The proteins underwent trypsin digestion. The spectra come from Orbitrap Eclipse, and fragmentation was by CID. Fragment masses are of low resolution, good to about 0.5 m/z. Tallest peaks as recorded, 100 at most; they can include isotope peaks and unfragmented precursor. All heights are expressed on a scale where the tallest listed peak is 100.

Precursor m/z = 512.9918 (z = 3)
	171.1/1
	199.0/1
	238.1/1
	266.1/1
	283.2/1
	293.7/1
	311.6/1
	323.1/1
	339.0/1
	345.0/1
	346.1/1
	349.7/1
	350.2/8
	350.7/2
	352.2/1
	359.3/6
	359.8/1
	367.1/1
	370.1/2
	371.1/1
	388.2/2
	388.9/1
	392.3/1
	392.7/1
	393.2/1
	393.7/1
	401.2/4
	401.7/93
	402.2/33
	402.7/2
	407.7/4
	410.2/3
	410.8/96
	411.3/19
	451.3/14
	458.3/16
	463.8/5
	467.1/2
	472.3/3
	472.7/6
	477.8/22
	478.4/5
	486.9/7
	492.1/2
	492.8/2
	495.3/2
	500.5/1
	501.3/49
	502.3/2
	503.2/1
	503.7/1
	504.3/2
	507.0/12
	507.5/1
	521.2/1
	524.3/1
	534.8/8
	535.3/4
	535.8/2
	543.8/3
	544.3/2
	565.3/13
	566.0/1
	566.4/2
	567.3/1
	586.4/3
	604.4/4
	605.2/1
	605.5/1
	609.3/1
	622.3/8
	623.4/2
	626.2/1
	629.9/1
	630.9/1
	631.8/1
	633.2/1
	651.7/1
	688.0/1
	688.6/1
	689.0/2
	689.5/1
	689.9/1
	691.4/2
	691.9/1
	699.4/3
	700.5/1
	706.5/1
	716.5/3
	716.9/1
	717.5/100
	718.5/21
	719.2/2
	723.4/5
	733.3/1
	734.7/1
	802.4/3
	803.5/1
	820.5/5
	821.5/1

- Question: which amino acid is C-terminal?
  Lysine, written K.

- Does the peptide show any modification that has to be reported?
  Yes. To report: a TMTpro tag on the N-terminus and a TMTpro tag on K9.

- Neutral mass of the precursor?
  Applying (m/z − 1.00728) × 3 yields 1535.954 Da.

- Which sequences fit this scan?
  [+304.2071]-VVTLPTGNK[+304.2071] 99%

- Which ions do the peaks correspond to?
  359.3 = b4^2 | 401.7 = y5-H2O^2 | 410.8 = y5^2 | 451.3 = y1 | 458.3 = b6^2 or y6-H2O^2 | 477.8 = b7-H2O^2 | 486.9 = b7^2 | 507.0 = parent-H2O^3 | 534.8 = b8-H2O^2 | 543.8 = b8^2 | 565.3 = y2 | 586.4 = b3-H2O | 622.3 = y3 | 623.4 = y3 M+1 | 699.4 = b4-H2O | 700.5 = b4-H2O M+1 | 717.5 = b4 | 718.5 = b4 M+1 | 723.4 = y4 | 802.4 = y5-H2O | 803.5 = y5-H2O M+1 | 820.5 = y5 | 821.5 = y5 M+1

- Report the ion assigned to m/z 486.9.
  That's b7^2 at m/z 486.9, in other words the first 7 residues (VVTLPTG), charge 2+.

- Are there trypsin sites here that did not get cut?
  Zero.

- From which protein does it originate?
  Nickel ABC transporter, periplasmic nickel-binding protein nikA2 (KY5_0784c, A0A291Q2H3), residues 277 to 285.